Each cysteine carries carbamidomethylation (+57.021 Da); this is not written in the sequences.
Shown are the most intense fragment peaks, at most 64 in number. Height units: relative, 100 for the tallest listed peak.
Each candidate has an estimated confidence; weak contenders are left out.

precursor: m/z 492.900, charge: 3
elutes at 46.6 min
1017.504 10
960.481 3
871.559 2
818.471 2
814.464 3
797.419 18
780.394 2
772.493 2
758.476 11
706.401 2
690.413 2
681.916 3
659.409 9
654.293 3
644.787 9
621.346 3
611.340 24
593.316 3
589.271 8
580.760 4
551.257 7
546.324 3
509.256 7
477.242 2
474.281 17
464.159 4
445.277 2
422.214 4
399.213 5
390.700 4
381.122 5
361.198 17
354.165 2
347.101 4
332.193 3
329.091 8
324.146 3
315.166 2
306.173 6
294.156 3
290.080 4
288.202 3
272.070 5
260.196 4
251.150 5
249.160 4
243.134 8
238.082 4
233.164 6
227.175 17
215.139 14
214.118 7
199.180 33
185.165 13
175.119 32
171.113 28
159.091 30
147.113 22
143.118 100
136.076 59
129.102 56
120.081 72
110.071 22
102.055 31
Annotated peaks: 175.119 -> y1 +R, 361.198 -> y2 +W, 474.281 -> y3 +L, 611.340 -> y4 +H, 306.173 -> y4(2+), 797.419 -> y5 +W, 399.213 -> y5(2+), 960.481 -> y6 +Y, 1017.504 -> y7 +G, 509.256 -> y7(2+), 589.271 -> y8(2+) +C, 171.113 -> b2 +AV, 780.394 -> y5-NH3, 390.700 -> y5-NH3(2+), 580.760 -> y8-NH3(2+), 644.787 -> y9-H2O(2+), 143.118 -> a2, 251.150 -> internal-HL, 272.070 -> internal-EC-H2O, 290.080 -> internal-EC, 324.146 -> internal-WH, 329.091 -> internal-ECG-H2O, 347.101 -> internal-ECG, 381.122 -> internal-CGY, 102.055 -> Imm-E, 110.071 -> Imm-H, 136.076 -> Imm-Y, 159.091 -> Imm-W
Peptide: AVECGYWHLWR, 0.99
PTMs: only the fixed ones; Matched intensity: 58%; Bond coverage: 9 of 10; Neutral mass: 1475.678 Da; Order not shown by the fragments: A1-V2
Probably mixed in: HGVQELEIELQSQLSKK, charge 4, m/z 492.27; its peaks: 147.113 -> y1, 294.156 -> b3, 422.214 -> b4, 551.257 -> b5, 690.413 -> y6, 818.471 -> y7

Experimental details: Peptides were produced with trypsin as the protease. Data acquired on Q Exactive HF.